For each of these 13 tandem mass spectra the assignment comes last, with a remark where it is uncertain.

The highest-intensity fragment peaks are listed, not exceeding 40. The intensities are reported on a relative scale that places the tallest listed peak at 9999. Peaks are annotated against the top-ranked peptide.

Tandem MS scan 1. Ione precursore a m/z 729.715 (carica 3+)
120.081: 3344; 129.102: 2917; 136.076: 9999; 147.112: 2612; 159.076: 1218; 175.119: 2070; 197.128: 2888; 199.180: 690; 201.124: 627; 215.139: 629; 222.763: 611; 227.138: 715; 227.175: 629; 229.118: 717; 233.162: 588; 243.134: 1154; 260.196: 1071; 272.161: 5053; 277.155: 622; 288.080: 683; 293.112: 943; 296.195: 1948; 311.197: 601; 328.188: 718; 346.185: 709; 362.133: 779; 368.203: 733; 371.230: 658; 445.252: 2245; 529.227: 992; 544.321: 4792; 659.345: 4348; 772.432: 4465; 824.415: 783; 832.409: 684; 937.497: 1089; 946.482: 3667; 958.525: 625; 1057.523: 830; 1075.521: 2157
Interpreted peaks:
136.076 → immonium Y
175.119 → y1
197.128 → internal-PV
201.124 → internal-ID-CO
229.118 → internal-ID
277.155 → internal-LY
288.080 → b3
293.112 → internal-YE
296.195 → internal-PVV
328.188 → internal-VID
346.185 → y3
445.252 → y4
529.227 → b5
544.321 → y5
659.345 → y6
772.432 → y7
824.415 → b8
937.497 → b9
958.525 → y9
Top hit: N[Deamidated]GDQLPVVLYESVIDVVNGR (confidence 95%)
Modifications: deamidation on N1
Monoisotopic mass: 2186.1219 Da
Bonds covered: 11 of 19
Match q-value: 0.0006
Source protein: COP9 signalosome complex subunit 6 (LOC118262675, A0A2H1WXD9)
Order not shown by the fragments: N1-D3, Q4-L5, P6-V8, Y10-E11, S12-V13, N18-G19

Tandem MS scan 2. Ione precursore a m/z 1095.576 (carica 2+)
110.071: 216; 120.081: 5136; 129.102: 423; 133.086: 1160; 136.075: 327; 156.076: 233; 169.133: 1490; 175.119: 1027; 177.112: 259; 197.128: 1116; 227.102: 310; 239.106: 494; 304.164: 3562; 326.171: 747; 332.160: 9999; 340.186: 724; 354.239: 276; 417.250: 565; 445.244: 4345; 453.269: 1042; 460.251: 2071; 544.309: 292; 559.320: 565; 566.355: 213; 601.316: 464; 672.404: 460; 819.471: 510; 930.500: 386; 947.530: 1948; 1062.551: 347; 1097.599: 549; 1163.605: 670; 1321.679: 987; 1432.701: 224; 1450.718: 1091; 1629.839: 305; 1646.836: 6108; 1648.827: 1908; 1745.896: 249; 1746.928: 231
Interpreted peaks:
120.081 → immonium F
169.133 → internal-VP-CO
175.119 → y1
197.128 → internal-VP
304.164 → y2
326.171 → internal-PVE
332.160 → b3
417.250 → a4
445.244 → b4
460.251 → y4
544.309 → b5
559.320 → y5
672.404 → y6
819.471 → y7
930.500 → y8-NH3
947.530 → y8
1062.551 → y9
1163.605 → y10
1321.679 → y12
1432.701 → y13-H2O
1450.718 → y13
1646.836 → y15
1745.896 → y16
Top hit: [Formyl]-VGFIVPVEGTTDQFLVGVER (confidence 90%)
Modifications: formylation on the N-terminus
Monoisotopic mass: 2189.1368 Da
Bonds covered: 14 of 19
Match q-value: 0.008
Order not shown by the fragments: V1-F3, P6-V7, G9-T10, G17-V18

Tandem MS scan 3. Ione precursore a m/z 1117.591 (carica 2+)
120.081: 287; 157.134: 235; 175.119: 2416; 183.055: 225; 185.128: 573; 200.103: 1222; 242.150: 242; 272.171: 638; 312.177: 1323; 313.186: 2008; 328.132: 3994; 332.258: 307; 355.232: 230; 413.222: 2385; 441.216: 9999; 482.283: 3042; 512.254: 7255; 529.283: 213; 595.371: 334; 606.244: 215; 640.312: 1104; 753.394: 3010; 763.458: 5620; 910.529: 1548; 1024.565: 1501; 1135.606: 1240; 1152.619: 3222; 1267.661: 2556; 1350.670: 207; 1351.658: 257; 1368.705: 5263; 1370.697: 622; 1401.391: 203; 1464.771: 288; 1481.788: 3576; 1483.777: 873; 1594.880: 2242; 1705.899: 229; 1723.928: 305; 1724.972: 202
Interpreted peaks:
120.081 → immonium F
157.134 → internal-IA-CO
175.119 → y1
185.128 → internal-IA
200.103 → internal-AQ
242.150 → internal-QL
312.177 → y2
313.186 → internal-LAQ
328.132 → b3
355.232 → internal-QLL
413.222 → a4
441.216 → b4
482.283 → y4
512.254 → b5
595.371 → y5
640.312 → b6
753.394 → b7
763.458 → y7
910.529 → y8
1024.565 → y9
1135.606 → y10-NH3
1152.619 → y10
1267.661 → y11
1368.705 → y12
1464.771 → y13-NH3
1481.788 → y13
1594.880 → y14
1705.899 → y15-NH3
Top hit: C[Pyro-carbamidomethyl]IALAQLLTDQNFPAIGIHR (confidence 70%)

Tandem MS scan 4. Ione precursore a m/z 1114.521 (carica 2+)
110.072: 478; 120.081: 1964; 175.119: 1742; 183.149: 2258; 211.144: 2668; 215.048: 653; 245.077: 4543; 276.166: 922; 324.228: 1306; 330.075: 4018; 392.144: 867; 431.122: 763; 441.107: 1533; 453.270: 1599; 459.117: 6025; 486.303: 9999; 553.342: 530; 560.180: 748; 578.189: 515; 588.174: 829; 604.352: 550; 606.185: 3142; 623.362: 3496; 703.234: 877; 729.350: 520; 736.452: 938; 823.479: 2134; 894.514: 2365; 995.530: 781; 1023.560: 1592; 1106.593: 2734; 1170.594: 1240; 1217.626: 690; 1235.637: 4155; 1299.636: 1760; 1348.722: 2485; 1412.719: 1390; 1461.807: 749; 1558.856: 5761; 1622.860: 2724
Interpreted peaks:
110.072 → immonium H
120.081 → immonium F
175.119 → y1
183.149 → internal-PL-CO
211.144 → internal-PL
215.048 → b2
245.077 → internal-DE
276.166 → y2
324.228 → internal-PLL
330.075 → b3
392.144 → internal-DEF
431.122 → a4
441.107 → b4-H2O
453.270 → internal-PLLE
459.117 → b4
486.303 → y4
578.189 → a5
588.174 → b5-H2O
606.185 → b5
623.362 → y5
703.234 → b6
729.350 → internal-PLLEM[Oxidation]E
736.452 → y6
823.479 → y7
894.514 → y8
1023.560 → y9
1106.593 → y10-CH4SO
1170.594 → y10
1235.637 → y11-CH4SO
1299.636 → y11
1348.722 → y12-CH4SO
1412.719 → y12
1461.807 → y13-CH4SO
1558.856 → y14-CH4SO
1622.860 → y14
Top hit: C[Pyro-carbamidomethyl]ADEFPLLEM[Oxidation]EASLHPITR (confidence 75%)

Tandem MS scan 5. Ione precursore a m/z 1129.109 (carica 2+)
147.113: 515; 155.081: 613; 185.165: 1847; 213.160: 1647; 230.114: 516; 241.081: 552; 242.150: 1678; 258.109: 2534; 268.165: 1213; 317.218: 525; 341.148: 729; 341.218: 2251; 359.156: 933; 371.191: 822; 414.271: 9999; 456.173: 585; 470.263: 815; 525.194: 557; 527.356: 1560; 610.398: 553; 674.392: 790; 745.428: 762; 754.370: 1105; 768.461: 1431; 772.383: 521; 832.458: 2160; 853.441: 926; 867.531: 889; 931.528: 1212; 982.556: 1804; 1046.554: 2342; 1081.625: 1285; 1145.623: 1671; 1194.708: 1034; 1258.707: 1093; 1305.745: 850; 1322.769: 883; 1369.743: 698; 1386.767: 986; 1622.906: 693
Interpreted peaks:
147.113 → y1
185.165 → a2
213.160 → b2
268.165 → internal-LPG
317.218 → y3
341.148 → internal-QET-H2O
341.218 → b3
359.156 → internal-QET
371.191 → internal-LQE
414.271 → y4
470.263 → b4
527.356 → y5
674.392 → y6
745.428 → y7
Top hit: VLQETGGAVQ[Deamidated]LVDVTAM[Oxidation]LPGLK picked at isotope +1 (confidence 85%); alternatively VLQETGGAVQLVDVTAM[Oxidation]LPGLK picked at isotope +2 (confidence 5%)
The 1 Da shift has two readings: isotope or deamidation.
Modifications: deamidation on Q10 and oxidation on M17
Monoisotopic mass: 2255.2083 Da
Bonds covered: 9 of 21
Source protein: tRNA (cytosine(34)-C(5))-methyltransferase (LOC118277603, A0A9R0DS07)
Order not shown by the fragments: V1-L2, T5-T15, G20-L21

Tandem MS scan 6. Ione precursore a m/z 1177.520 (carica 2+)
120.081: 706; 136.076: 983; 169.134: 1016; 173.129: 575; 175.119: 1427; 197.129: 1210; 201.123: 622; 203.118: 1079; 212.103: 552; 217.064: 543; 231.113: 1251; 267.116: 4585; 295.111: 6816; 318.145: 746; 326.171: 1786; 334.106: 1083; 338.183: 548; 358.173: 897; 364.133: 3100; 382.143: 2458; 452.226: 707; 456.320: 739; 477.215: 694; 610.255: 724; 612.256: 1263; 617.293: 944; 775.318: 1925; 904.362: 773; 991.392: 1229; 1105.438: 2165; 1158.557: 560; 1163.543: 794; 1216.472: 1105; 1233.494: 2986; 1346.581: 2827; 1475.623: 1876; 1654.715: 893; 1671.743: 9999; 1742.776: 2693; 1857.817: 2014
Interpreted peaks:
120.081 → immonium F
136.076 → immonium Y
169.134 → internal-PV-CO
173.129 → internal-SI-CO
175.119 → y1
197.129 → internal-PV
201.123 → internal-SI
231.113 → b2-CH4SO
267.116 → a2
295.111 → b2
318.145 → b3-CH4SO
326.171 → internal-PVE
338.183 → y2
364.133 → b3-H2O
382.143 → b3
452.226 → y3
477.215 → b4-H2O
610.255 → b5
612.256 → y4
617.293 → b6-CH4SO
775.318 → y5
904.362 → y6
991.392 → y7
1105.438 → y8
1216.472 → y9-NH3
1233.494 → y9
1346.581 → y10
1475.623 → y11
1654.715 → y13-NH3
1671.743 → y13
1742.776 → y14
1857.817 → y15
Top hit: M[Oxidation]FSIDAPVEIQNSEYC[Carbamidomethyl]NYR picked at isotope +2 (confidence 99%)
Modifications: oxidation on M1 and carbamidomethylation on C16
Monoisotopic mass: 2351.0198 Da
Bonds covered: 16 of 18
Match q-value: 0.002
Order not shown by the fragments: M1-F2, P7-V8

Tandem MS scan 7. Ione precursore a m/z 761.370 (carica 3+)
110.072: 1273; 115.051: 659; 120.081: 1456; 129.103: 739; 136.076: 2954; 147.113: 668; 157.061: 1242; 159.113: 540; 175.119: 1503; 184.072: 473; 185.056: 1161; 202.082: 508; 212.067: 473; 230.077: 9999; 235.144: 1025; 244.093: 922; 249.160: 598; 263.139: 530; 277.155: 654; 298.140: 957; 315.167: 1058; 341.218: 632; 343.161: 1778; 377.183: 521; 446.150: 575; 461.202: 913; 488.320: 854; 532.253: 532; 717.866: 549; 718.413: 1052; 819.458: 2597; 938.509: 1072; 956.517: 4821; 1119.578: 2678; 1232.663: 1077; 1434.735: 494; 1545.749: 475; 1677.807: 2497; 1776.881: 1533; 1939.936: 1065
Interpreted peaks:
110.072 → immonium H
136.076 → immonium Y
175.119 → y1
202.082 → a2
212.067 → b2-H2O
230.077 → b2
235.144 → internal-YV-CO
244.093 → internal-NE
249.160 → internal-IY-CO
263.139 → internal-YV
277.155 → internal-IY
315.167 → a3
343.161 → b3
377.183 → internal-YVN
446.150 → internal-NESD
488.320 → y4
717.866 → y12^2
718.413 → y6
819.458 → y7
938.509 → y8-H2O
956.517 → y8
1119.578 → y9
1232.663 → y10
1434.735 → y12
1545.749 → y13-H2O
1677.807 → y14
1776.881 → y15
1939.936 → y16
Top hit: NN[Deamidated]IYVNESDLYHTTETLVR (confidence 80%); alternatively N[Deamidated]NIYVNESDLYHTTETLVR (confidence 15%)
These differ only in where the modification sits.

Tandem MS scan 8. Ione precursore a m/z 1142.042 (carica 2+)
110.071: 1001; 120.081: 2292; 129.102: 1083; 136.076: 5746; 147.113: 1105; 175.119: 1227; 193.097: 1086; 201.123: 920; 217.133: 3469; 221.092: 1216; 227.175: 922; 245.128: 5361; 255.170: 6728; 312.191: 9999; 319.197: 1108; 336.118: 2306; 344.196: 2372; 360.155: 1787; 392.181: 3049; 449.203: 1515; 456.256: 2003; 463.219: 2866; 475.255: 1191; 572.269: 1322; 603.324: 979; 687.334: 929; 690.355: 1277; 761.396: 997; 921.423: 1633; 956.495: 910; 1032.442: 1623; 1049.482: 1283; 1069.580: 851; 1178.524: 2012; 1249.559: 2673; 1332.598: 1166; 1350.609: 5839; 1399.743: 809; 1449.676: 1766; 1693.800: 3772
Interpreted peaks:
110.071 → immonium H
120.081 → immonium F
129.102 → y1-H2O
136.076 → immonium Y
147.113 → y1
193.097 → internal-GY-CO
201.123 → internal-VT
217.133 → internal-PF-CO
221.092 → internal-GY
227.175 → a2
245.128 → internal-PF
255.170 → b2
312.191 → b3
319.197 → y3
336.118 → internal-GYD
344.196 → internal-PFV
360.155 → internal-DPF
449.203 → internal-IGYD
456.256 → y4
475.255 → b4
572.269 → b5-H2O
603.324 → y5
687.334 → b6
690.355 → y6
761.396 → y7
921.423 → y8
1049.482 → y9
1178.524 → y10
1249.559 → y11
1332.598 → y12-H2O
1350.609 → y12
1449.676 → y13
1693.800 → y15
Top hit: [Formyl]-IIGYDPFVTAEQC[Carbamidomethyl]ASFHATK (confidence 85%)
Modifications: formylation on the N-terminus and carbamidomethylation on C13
Monoisotopic mass: 2282.0678 Da
Bonds covered: 17 of 19
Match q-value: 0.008
Order not shown by the fragments: I1-I2, A18-T19

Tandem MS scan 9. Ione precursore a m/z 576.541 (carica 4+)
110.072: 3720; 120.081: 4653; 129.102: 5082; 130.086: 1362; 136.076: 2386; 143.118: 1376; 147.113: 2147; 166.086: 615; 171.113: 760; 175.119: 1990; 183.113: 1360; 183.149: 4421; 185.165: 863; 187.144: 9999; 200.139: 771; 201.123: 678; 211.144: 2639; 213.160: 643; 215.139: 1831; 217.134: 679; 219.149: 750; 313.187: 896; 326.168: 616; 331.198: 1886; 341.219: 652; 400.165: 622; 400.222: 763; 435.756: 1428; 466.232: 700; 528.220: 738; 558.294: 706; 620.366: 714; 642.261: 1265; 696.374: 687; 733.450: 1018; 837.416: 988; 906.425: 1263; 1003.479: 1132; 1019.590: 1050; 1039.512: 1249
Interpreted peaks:
110.072 → immonium H
120.081 → immonium F
129.102 → y1-H2O
130.086 → y1-NH3
147.113 → y1
183.149 → internal-PI-CO
185.165 → internal-IV-CO
187.144 → a2
211.144 → internal-PI
213.160 → internal-IV
215.139 → b2
313.187 → y3-H2O
331.198 → y3
400.222 → y4-H3PO4
528.220 → internal-FDHQ
Top hit: TLFDHQNPSKPIIVNTS[Phospho]PSK (confidence 50%)

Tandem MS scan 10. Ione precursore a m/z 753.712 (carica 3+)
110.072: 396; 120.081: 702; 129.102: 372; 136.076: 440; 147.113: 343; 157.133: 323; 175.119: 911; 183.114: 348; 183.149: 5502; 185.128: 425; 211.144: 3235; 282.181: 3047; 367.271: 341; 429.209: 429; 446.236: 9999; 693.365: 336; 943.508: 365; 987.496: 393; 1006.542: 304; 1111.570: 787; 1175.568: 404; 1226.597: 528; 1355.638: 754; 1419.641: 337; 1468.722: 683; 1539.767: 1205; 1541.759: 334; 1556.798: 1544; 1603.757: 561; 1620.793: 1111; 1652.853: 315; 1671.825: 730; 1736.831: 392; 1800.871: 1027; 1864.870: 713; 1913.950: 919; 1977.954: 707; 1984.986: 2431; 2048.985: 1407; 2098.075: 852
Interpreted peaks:
120.081 → immonium F
157.133 → internal-LA-CO
175.119 → y1
183.149 → a2
185.128 → internal-LA
211.144 → b2
282.181 → b3
429.209 → y4-NH3
446.236 → y4
987.496 → y9-CH4SO
1556.798 → y14-CH4SO
1603.757 → y14-NH3
1620.793 → y14
1671.825 → y15-CH4SO
1800.871 → y16-CH4SO
1864.870 → y16
1913.950 → y17-CH4SO
1977.954 → y17
1984.986 → y18-CH4SO
2048.985 → y18
2098.075 → y19-CH4SO
Top hit: PLALEDGGWLRPVM[Oxidation]FDPSSR (confidence 85%); alternatively PLALEDGGW[Oxidation]LRPVMFDPSSR (confidence 5%)
These differ only in where the modification sits.
Modifications: oxidation on M14
Monoisotopic mass: 2258.1154 Da
Bonds covered: 6 of 19
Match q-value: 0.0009
Order not shown by the fragments: P1-L2, E5-D6, G7-D16, P17-S19

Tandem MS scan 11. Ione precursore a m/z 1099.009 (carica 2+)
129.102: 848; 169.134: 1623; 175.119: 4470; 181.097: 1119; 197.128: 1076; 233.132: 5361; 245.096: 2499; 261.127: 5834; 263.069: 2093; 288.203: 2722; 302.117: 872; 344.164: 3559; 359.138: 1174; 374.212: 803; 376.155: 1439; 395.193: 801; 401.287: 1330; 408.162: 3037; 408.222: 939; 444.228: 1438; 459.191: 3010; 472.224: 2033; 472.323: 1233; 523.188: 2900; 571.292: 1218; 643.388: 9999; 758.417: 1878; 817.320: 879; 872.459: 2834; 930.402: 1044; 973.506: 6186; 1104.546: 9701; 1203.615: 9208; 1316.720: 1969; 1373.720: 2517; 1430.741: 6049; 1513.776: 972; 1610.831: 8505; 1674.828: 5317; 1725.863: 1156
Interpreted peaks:
175.119 → y1
245.096 → internal-PM[Oxidation]
288.203 → y2
302.117 → internal-PM[Oxidation]G
359.138 → internal-PM[Oxidation]GG
401.287 → y3
408.162 → b3
472.224 → internal-PM[Oxidation]GGI
472.323 → y4
523.188 → b4
571.292 → internal-PM[Oxidation]GGIV
643.388 → y6
758.417 → y7
817.320 → b8-CH4SO
872.459 → y8
930.402 → b9-CH4SO
973.506 → y9
1104.546 → y10
1203.615 → y11
1373.720 → y13
1430.741 → y14
1513.776 → y15-CH4SO
1610.831 → y16-CH4SO
1674.828 → y16
1725.863 → y17-CH4SO
Top hit: MLM[Dioxidation]DPM[Oxidation]GGIVMTNDGNAILR (confidence 60%); alternatively M[Dioxidation]LMDPM[Oxidation]GGIVMTNDGNAILR (confidence 25%)
These differ only in where the modification sits.

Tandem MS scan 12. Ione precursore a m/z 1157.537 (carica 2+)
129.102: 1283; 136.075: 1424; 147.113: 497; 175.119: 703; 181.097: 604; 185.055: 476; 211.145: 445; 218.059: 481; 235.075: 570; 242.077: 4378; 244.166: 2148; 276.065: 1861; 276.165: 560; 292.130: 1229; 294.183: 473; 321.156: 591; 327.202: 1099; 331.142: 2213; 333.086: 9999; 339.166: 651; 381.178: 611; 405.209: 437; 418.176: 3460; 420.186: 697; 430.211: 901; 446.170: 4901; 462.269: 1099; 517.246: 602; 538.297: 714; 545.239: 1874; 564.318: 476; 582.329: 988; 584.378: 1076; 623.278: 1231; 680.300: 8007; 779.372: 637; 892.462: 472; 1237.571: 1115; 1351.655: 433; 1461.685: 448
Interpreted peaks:
129.102 → y1-H2O
136.075 → immonium Y
147.113 → y1
218.059 → internal-C[Carbamidomethyl]G
244.166 → y2
276.065 → b2
292.130 → internal-YQ
327.202 → y3-H3PO4
331.142 → internal-C[Carbamidomethyl]GL
333.086 → b3
418.176 → a4
420.186 → internal-YQQ
430.211 → internal-C[Carbamidomethyl]GLV
446.170 → b4
517.246 → a5
545.239 → b5
582.329 → y6-H3PO4
623.278 → y5
680.300 → y6
779.372 → y7
892.462 → y8
1237.571 → y11
1461.685 → y13-NH3
Top hit: DC[Carbamidomethyl]GLVYQQLTEDLVGPTT[Phospho]PK (confidence 95%)
Modifications: carbamidomethylation on C2 and phosphorylation on T18
Monoisotopic mass: 2313.0600 Da
Bonds covered: 11 of 19
Order not shown by the fragments: D1-C2, Y6-L9, T10-D12, P16-T18

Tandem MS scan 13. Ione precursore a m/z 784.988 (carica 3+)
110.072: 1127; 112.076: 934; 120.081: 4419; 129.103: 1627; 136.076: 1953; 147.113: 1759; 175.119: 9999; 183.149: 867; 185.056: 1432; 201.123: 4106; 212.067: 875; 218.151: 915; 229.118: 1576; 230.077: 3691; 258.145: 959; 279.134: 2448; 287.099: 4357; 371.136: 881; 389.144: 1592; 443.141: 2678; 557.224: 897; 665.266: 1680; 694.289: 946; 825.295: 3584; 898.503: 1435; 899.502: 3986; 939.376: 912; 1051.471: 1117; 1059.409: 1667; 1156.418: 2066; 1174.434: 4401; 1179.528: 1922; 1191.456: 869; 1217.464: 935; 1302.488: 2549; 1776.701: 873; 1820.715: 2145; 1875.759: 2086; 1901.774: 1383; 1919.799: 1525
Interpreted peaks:
120.081 → immonium F
175.119 → y1
212.067 → b2-H2O
230.077 → b2
287.099 → b3
665.266 → y5
825.295 → y6
1051.471 → y8
1156.418 → b11-H2O
1174.434 → b11
1179.528 → y9
1302.488 → b12
1820.715 → y15
1901.774 → y16-H2O
1919.799 → y16
Top hit: DNGFVSSQSVDQLLC[Carbamidomethyl]TNC[Carbamidomethyl]DR and a calcium ion in place of two protons (+37.947 Da), position not fixed by the fragments (confidence 40%)

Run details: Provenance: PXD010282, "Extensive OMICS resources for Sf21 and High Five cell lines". Species in the dataset: Spodoptera frugiperda and Trichoplusia ni. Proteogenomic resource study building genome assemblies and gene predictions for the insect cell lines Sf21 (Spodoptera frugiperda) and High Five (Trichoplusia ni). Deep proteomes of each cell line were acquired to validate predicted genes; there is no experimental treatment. Proteolysis: trypsin. Charge deconvolution was applied to those fragments whose charge was readable.